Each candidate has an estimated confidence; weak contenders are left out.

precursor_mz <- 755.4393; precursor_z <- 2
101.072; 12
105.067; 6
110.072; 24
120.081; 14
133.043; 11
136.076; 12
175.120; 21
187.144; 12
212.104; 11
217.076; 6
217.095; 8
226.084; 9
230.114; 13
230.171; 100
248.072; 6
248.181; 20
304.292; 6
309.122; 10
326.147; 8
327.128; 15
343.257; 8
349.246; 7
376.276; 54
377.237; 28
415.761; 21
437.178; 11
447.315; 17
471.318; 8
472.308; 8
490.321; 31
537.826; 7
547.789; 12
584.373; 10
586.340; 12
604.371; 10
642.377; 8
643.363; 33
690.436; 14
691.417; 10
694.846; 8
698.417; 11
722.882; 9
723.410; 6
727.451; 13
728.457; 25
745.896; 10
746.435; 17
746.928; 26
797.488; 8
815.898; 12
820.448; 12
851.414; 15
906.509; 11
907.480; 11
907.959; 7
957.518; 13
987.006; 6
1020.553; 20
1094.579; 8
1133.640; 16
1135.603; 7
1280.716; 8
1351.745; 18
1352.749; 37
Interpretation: [+229.1629]-FLNSESINK[+229.1629]
Est. probability: 99%
Runners-up: none
Molecular formula: C62[13C]8H114N14[15N]2O20 | Matched intensity: 39% | Bonds covered: 7 of 8
Peak labels: 376.28 = y1 | 690.44 = y4 | 906.51 = y6 | 1133.64 = y8 | 377.24 = b1 | 490.32 = b2 | 604.37 = b3 | 820.45 = b5 | 907.48 = b6 | 1020.55 = b7 | 472.31 = b2-H2O | 349.25 = a1 | 746.44 = prec-H2O++ | 746.93 = prec-NH3++ | 120.08 = imm(F) | 230.17 = cleaved tag

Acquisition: In terms of species, the sample is from Rattus norvegicus. Proteolysis was carried out with trypsin. The peptide ions were fragmented by HCD; the mass spectrometer was Q Exactive HF.